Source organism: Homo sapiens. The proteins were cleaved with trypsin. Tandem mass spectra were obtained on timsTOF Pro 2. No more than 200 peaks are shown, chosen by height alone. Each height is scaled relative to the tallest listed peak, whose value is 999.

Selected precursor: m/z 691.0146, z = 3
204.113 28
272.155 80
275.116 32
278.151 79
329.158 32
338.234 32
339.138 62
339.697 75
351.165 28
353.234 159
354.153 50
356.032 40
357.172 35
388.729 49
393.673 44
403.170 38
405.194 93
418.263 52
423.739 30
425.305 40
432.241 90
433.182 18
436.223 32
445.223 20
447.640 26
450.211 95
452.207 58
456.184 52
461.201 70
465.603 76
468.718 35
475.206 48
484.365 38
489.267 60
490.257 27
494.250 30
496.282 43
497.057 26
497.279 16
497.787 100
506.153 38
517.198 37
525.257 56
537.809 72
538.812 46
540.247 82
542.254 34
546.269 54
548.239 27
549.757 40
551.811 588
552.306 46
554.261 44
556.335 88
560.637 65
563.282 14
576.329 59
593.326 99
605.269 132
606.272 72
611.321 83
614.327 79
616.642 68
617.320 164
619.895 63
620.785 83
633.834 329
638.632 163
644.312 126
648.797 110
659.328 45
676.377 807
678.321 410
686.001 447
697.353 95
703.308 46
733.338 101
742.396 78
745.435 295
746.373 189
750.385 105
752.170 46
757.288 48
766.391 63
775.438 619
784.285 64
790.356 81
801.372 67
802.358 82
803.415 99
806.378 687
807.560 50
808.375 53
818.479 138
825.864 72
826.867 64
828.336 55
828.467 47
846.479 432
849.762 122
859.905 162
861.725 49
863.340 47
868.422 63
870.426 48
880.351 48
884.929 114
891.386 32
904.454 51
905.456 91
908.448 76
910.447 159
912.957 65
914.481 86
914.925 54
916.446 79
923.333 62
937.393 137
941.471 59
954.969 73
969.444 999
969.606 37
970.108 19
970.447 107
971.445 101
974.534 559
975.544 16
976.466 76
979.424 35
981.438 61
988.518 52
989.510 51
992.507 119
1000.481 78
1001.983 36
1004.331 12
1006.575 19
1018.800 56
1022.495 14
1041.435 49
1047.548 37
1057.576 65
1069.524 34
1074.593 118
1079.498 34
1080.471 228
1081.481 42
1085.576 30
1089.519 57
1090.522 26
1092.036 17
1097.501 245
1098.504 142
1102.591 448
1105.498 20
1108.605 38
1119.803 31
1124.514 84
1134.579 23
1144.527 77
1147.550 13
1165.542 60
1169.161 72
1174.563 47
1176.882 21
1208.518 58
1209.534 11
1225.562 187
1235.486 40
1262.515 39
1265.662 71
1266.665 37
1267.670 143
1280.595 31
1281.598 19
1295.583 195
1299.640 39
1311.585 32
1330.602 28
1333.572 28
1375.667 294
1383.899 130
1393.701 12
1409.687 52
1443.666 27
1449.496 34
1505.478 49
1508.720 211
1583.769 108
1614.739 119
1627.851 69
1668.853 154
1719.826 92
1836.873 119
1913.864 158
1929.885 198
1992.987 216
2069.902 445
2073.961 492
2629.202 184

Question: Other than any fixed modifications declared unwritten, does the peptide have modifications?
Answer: Yes. The peptide carries the following: oxidation on M15.

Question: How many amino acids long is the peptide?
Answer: A total of 17 residues.

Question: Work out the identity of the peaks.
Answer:
450.211	y3
678.321	y5
806.378	y6
969.444	y7
1097.501	y8
1225.562	y9
648.797	y10²⁺
859.905	y14²⁺
353.234	b3
676.377	b6
775.438	b7
846.479	b8
423.739	b8²⁺
974.534	b9
1102.591	b10
551.811	b10²⁺
1265.662	b11
1393.701	b12
697.353	b12²⁺
1508.720	b13
884.929	b15²⁺
433.182	y3-NH3
546.269	y4-NH3
614.327	y5-CH4SO
1079.498	y8-H2O
1080.471	y8-NH3
540.247	y8-H2O²⁺
1208.518	y9-NH3
828.467	b8-H2O
1085.576	b10-NH3
746.373	b13-NH3²⁺
818.479	a8
1074.593	a10
357.172	int(QDI)
970.447	y7 iso1
971.445	y7 iso2
975.544	b9 iso1
1081.481	y8-NH3 iso1
1098.504	y8 iso1
1266.665	b11 iso1

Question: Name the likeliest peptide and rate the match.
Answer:
* RPVPPEVAQQYQDIM(ox)QR: 99%